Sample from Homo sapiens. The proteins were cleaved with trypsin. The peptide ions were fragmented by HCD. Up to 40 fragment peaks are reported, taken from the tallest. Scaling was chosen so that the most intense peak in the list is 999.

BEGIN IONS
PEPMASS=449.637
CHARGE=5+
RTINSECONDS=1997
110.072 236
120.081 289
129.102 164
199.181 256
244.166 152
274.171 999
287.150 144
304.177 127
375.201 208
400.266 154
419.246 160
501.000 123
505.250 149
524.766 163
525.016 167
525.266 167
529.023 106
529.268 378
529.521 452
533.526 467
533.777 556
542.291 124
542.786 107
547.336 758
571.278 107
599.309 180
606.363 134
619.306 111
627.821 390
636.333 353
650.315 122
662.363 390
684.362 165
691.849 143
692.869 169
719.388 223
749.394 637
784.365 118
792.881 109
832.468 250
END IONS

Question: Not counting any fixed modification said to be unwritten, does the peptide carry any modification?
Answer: None.

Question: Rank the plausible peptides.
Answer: LLRFSSQIHNNGQSDFRPK
Estimated probability: 0.99

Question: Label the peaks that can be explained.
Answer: {"274.171": "y4++", "547.336": "y4+", "749.394": "y6+", "662.363": "y5+", "120.081": "imm(F)", "199.181": "a2+", "832.468": "b7+", "110.072": "imm(H)", "375.201": "y6++", "525.266": "y9++ isotope", "684.362": "b12++", "129.102": "y1-H2O+", "524.766": "y9++", "400.266": "y3+", "244.166": "y2+", "304.177": "int(RF)", "650.315": "y11++"}

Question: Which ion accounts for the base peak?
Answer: The signal at m/z 274.171 corresponds to y4++, namely the last 4 residues (FRPK), charge 2+.

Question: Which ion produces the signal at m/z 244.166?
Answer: The peak at m/z 244.166 belongs to y2+, i.e. the last 2 residues (PK), charge 1+.

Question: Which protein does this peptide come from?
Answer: Lysyl oxidase homolog 2 (LOXL2, Q9Y4K0), residues 596 to 614.